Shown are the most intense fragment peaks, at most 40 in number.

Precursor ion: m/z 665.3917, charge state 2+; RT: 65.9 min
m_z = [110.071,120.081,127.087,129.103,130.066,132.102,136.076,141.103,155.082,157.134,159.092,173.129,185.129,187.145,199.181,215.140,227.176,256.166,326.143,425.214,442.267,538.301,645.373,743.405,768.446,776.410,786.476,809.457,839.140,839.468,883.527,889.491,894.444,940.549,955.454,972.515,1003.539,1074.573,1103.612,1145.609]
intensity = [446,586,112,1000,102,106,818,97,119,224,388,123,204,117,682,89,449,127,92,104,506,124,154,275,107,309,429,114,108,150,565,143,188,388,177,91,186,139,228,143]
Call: LLYGPPGTGKTLL 0.40; LLYGPPGTGKTLI 0.40; ILYGPPGTGKTLL 0.05
I/L variants: identical fragment masses.
Assignments (best match):
| m/z | ion |
|---|---|
| 132.10 | y1 |
| 136.08 | imm Y |
| 199.18 | a2 |
| 227.18 | b2 |
| 442.27 | y9++ |
| 538.30 | PPGTGK internal |
| 786.48 | y8 |
| 883.53 | y9 |
| 940.55 | y10 |
| 1103.61 | y11 |

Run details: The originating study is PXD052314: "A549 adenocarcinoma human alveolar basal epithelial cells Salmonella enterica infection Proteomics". Species in the dataset: Escherichia coli and Homo sapiens. The sample: strain: A549; material: cells. The samples were not digested with a protease. Which instrument and fragmentation? Orbitrap Exploris 480 and HCD.